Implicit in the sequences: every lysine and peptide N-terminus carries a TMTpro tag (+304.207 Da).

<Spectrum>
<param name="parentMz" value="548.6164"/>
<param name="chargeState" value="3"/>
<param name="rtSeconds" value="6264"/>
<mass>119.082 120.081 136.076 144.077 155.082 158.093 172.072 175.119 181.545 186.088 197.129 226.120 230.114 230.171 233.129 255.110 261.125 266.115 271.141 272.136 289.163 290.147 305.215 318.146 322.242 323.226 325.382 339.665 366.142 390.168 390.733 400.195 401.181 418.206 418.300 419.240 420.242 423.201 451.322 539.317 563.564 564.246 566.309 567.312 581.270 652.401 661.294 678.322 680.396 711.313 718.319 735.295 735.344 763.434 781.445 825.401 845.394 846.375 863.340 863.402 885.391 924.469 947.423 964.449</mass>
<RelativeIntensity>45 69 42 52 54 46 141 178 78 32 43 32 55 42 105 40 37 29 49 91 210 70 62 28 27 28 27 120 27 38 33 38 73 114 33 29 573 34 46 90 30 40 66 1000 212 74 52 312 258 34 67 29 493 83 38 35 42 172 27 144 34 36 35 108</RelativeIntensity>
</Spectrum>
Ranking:
1) N[+0.9840]FITQGPYENR 99%
Modifications: deamidation on N1
Calculated mass: 1642.8276 Da
Share of listed intensity explained: 82%
Bonds covered: 10 of 10
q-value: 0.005
Fragment matches:
175.119	y1
289.163	y2
418.206	y3
581.270	y4
678.322	y5
339.665	y5²⁺
735.344	y6
863.402	y7
964.449	y8
420.242	b1
567.312	b2
680.396	b3
781.445	b4
158.093	y1-NH3
272.136	y2-NH3
400.195	y3-H2O
401.181	y3-NH3
564.246	y4-NH3
661.294	y5-NH3
718.319	y6-NH3
845.394	y7-H2O
846.375	y7-NH3
423.201	y7-H2O²⁺
947.423	y8-NH3
763.434	b4-H2O
539.317	a2
652.401	a3
155.082	int(GP)
186.088	int(QG)
230.114	int(TQ)
233.129	int(PY-CO)
261.125	int(PY)
318.146	int(GPY)
390.168	int(PYE)
120.081	imm F
136.076	imm Y
305.215	intact tag

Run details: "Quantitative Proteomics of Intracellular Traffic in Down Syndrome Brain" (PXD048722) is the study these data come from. Species sampled: Mus musculus. Cortex synaptic (Triton-insoluble) fraction; urea/thiourea extraction, barocycler trypsin digestion, TMTpro 16plex labelling, high-pH reversed-phase fractionation with concatenation; nanoLC C18 on Orbitrap Eclipse with FAIMS (CV -45/-60/-75), HCD MS2. Experimental condition: strain: Ts65Dn x B6C3F1 offspring; material: cerebral cortex synaptic fraction; extract: Triton-insoluble synaptic fraction. Digested with trypsin.